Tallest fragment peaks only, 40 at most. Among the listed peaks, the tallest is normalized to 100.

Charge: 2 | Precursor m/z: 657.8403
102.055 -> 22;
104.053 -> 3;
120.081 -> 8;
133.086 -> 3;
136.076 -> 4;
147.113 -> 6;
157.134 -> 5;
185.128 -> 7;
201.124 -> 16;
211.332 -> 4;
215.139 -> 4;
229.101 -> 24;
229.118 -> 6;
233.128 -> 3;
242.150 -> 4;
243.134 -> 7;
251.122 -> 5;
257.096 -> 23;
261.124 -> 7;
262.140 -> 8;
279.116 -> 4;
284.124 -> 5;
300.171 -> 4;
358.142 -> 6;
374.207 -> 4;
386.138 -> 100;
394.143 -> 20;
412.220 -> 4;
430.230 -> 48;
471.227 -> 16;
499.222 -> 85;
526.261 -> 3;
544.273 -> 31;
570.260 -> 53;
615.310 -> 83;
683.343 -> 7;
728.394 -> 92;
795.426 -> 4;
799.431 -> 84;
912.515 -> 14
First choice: C[+57.0215]IELAIANPADK
Reliability: 99%
PTMs: carbamidomethylation on C1
Molecular formula: C56H95N15O19S
Theoretical neutral mass: 1313.6649 Da
Precursor mass error: +0.8 ppm
Matched intensity: 51%
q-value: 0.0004
Neutral mass: 1313.666 Da
Residues whose order the peaks leave open: C1-E3, P9-A10
Matched peaks:
| m/z | ion |
|---|---|
| 147.11 | y1+ |
| 262.14 | y2+ |
| 430.23 | y4+ |
| 544.27 | y5+ |
| 615.31 | y6+ |
| 728.39 | y7+ |
| 799.43 | y8+ |
| 912.52 | y9+ |
| 412.22 | y4-H2O+ |
| 526.26 | y5-H2O+ |
| 157.13 | int LA-CO |
| 185.13 | int LA |
| 215.14 | int IE-CO |
| 243.13 | int IE |
| 284.12 | int PAD |
| 102.06 | Imm-E |

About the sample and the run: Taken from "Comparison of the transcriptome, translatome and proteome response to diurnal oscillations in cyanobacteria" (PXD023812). The sample was sourced from Synechocystis sp. PCC 6803 substr. GT-I. Sample details: strain: PCC 6803 substrain GT-I; material: cells; medium: BG-11; setting: turbidostat photobioreactor, artificial day-night light regime, 7% CO2. For digestion, trypsin was used. Fragmentation by HCD; spectra measured on Q Exactive HF.